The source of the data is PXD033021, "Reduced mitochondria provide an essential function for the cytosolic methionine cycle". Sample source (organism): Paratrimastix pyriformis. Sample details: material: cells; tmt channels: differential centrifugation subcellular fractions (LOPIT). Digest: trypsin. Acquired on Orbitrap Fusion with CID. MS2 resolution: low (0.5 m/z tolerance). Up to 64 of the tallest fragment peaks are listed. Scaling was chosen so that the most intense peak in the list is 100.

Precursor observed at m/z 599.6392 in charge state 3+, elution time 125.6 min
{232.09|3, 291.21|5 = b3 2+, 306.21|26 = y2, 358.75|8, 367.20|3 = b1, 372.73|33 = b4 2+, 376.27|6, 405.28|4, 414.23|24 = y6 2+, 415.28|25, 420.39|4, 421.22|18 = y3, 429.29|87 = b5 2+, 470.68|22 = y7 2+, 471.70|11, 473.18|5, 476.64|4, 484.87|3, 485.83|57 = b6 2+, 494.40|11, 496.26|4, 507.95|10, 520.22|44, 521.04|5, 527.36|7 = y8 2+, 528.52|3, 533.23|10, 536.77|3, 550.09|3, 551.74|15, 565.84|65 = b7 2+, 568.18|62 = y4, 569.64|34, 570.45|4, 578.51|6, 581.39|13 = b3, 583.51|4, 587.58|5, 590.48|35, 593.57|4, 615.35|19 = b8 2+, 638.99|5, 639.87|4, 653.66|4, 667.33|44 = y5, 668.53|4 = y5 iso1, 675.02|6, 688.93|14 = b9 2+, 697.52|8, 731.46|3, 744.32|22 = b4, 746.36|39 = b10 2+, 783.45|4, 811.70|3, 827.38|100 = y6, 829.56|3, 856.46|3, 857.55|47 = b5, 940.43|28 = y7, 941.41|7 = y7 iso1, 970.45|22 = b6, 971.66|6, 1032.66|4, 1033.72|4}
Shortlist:
  (+229.16)-HVDYLLC(+57.02)VFDMR | almost certain
PTMs: a TMT 6/10/11-plex tag on the N-terminus and carbamidomethylation on C7 | Elemental formula: C78[13C]4H126N19[15N]O21S2 | Precursor error: +0.3 ppm | Explained intensity: 70% | Cleavages seen: 9 of 11 | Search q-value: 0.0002 | Species: Paratrimastix pyriformis